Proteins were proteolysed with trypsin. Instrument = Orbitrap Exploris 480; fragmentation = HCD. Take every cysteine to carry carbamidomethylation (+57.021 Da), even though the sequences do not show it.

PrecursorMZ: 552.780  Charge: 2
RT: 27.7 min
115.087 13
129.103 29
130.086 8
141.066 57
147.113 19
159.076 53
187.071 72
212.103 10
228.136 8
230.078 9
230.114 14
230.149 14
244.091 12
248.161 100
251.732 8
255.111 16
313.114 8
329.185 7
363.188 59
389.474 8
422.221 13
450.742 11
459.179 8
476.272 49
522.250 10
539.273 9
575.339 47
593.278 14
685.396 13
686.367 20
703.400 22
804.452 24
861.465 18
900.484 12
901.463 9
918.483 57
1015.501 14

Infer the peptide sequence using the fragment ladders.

A precursor at m/z 552.780 with charge 2+ means a neutral mass of 1103.545 Da.

The y series goes from the C-terminus, and its starting value is water plus a proton (19.018):
y1 147.113: +128.095 = K
y2 248.161: +101.048 = T
y3 363.188: +115.027 = D
y4 476.272: +113.084 = L/I
y5 575.339: +99.067 = V
y6 703.400: +128.061 = Q
y7 804.452: +101.052 = T
y8 861.465: +57.013 = G
y9 918.483: +57.018 = G
From: last y ion; to: whole peptide (MH+); difference: 186.07 = a gap, perhaps W, or A + D, or E + G

b series read N-terminus first; origin at a proton (1.007):
b ion 187.071: +186.064 = a gap, perhaps W, or A + D, or E + G
b ion 244.091: +57.020 = G

Result: (186.064 Da)GGTQVLDTK, incomplete where a mass is shown. L is written for L/I.

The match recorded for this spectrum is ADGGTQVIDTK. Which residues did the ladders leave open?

186.064: AD, 186.064 by calculation
Total: 1103.546 Da calculated, 1103.545 Da from the precursor.

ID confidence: 0.99
Labelled peaks:
y1+	147.11
y2+	248.16
y3+	363.19
y4+	476.27
y5+	575.34
y6+	703.40
y7+	804.45
y8+	861.47
y9+	918.48
b2+	187.07
b3+	244.09
y1-H2O+	129.10
y1-NH3+	130.09
y2-H2O+	230.15
y6-H2O+	685.40
y6-NH3+	686.37
y9-H2O+	900.48
y9-NH3+	901.46
y9-H2O++	450.74
y10-H2O+	1015.50
a2+	159.08
int. TQ-H2O	212.10
int. QV	228.14
int. DGG	230.08
int. TQ	230.11
int. TQV	329.19